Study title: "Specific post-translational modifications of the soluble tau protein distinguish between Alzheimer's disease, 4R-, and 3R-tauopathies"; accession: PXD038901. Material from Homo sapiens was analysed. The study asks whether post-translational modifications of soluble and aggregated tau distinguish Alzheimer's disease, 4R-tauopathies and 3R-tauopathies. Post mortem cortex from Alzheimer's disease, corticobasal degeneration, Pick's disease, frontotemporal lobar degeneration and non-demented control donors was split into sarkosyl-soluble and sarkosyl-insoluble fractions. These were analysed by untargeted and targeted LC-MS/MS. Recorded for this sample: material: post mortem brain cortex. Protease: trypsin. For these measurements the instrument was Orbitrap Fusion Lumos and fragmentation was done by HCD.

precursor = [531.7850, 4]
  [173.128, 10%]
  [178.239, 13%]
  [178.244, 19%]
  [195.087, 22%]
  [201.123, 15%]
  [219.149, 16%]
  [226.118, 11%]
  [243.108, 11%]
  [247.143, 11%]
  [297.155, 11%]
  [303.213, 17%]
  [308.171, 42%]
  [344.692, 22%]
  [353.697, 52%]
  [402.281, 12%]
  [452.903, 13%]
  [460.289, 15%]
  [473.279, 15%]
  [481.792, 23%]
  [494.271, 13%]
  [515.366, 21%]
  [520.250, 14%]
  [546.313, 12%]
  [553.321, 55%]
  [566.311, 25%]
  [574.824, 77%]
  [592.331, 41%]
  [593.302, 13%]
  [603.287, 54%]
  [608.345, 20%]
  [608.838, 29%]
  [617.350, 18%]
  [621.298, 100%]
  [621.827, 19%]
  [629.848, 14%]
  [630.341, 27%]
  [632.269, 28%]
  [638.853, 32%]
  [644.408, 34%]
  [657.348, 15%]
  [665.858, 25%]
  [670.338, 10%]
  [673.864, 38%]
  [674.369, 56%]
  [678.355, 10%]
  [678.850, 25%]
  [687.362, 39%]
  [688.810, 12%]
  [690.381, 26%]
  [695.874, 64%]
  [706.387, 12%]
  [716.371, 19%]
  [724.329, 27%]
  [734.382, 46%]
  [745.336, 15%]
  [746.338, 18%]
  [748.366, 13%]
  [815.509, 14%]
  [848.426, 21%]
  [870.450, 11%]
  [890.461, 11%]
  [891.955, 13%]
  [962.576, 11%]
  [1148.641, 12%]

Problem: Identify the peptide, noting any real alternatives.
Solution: LGHPDTLNQGEFK[+43.0058]ELVRK, 0.90

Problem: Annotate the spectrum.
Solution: 303.213 = y2+, 402.281 = y3+, 515.366 = y4+, 644.408 = y5+, 815.509 = y6+, 962.576 = y7+, 481.792 = y7++, 546.313 = y8++, 1148.641 = y9+, 574.824 = y9++, 638.853 = y10++, 695.874 = y11++, 308.171 = b3+, 520.250 = b5+, 621.298 = b6+, 734.382 = b7+, 848.426 = b8+, 473.279 = y7-NH3++, 566.311 = y9-NH3++, 629.848 = y10-H2O++, 630.341 = y10-NH3++, 687.362 = y11-NH3++, 603.287 = b6-H2O+, 716.371 = b7-H2O+, 593.302 = a6+, 706.387 = a7+, 195.087 = internal-GH, 243.108 = internal-NQ

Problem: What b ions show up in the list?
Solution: b3, b5, b6, b7 and b8.